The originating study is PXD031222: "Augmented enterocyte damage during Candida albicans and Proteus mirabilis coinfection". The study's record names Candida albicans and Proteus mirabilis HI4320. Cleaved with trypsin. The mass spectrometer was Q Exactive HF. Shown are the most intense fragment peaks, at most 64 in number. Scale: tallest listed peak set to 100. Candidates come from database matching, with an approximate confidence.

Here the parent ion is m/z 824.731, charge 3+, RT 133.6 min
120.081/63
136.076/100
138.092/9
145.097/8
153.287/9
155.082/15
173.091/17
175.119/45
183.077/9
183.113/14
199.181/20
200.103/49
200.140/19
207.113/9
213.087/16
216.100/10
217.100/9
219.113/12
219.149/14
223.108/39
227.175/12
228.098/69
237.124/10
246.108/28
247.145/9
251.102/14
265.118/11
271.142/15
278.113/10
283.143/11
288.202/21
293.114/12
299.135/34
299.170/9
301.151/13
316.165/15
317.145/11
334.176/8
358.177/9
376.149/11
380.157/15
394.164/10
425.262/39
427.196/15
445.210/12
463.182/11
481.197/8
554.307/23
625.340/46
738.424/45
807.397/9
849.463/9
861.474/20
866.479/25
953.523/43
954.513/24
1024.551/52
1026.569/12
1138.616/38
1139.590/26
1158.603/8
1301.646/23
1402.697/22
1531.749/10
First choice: SGTAQVFSYETYNASQLAEHLR
P(correct): 0.99
Also possible: none in contention
PTMs: none
Elemental formula: C108H162N30O37
Matched intensity: 73%
Bonds covered: 15 of 21
Source protein: Peptidoglycan D,D-transpeptidase MrdA (pbpA, B4EV07)
Observed mass: 2471.171 Da
Ion assignments: y1 = 175.12, y2 = 288.20, y3 = 425.26, y4 = 554.31, y5 = 625.34, y6 = 738.42, y7 = 866.48, y8 = 953.52, y9 = 1024.55, y11 = 1301.65, y12 = 1402.70, y13 = 1531.75, b3 = 246.11, b4 = 317.15, b5 = 445.21, y7-NH3 = 849.46, b3-H2O = 228.10, b4-H2O = 299.14, b5-H2O = 427.20, TA-CO internal = 145.10, TA-H2O internal = 155.08, TA internal = 173.09, AQ internal = 200.10, SQ internal = 216.10, VF-CO internal = 219.15, SY-CO internal = 223.11, TY-CO internal = 237.12, VF internal = 247.15, SY internal = 251.10, TY internal = 265.12, YN internal = 278.11, YE internal = 293.11, AQV internal = 299.17, TAQ internal = 301.15, VFS-H2O internal = 316.17, VFS internal = 334.18, immonium F = 120.08, immonium Y = 136.08